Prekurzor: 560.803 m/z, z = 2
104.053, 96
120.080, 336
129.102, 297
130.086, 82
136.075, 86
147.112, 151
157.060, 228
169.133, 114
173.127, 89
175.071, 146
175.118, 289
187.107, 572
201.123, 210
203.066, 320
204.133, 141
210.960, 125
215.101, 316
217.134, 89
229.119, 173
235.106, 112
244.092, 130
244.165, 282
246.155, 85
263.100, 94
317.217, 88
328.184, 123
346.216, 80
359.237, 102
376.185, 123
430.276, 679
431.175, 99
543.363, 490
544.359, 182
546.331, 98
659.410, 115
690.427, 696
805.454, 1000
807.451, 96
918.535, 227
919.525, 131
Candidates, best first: {"SDIDFIALAR": "99%"}
Calculated monoisotopic mass: 1119.5924 Da | Intensity explained: 58% | Backbone bonds with an ion: 8 of 9 | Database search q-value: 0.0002
Identified fragments:
120.080  imm. F
175.071  a2
175.118  y1
201.123  int DI-CO
203.066  b2
229.119  int DI
235.106  int DF-CO
246.155  y2
263.100  int DF
359.237  y3
376.185  int IDF
430.276  y4
431.175  b4
543.363  y5
690.427  y6
805.454  y7
918.535  y8

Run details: Proteolysis: trypsin. Spectrometer: Q Exactive HF.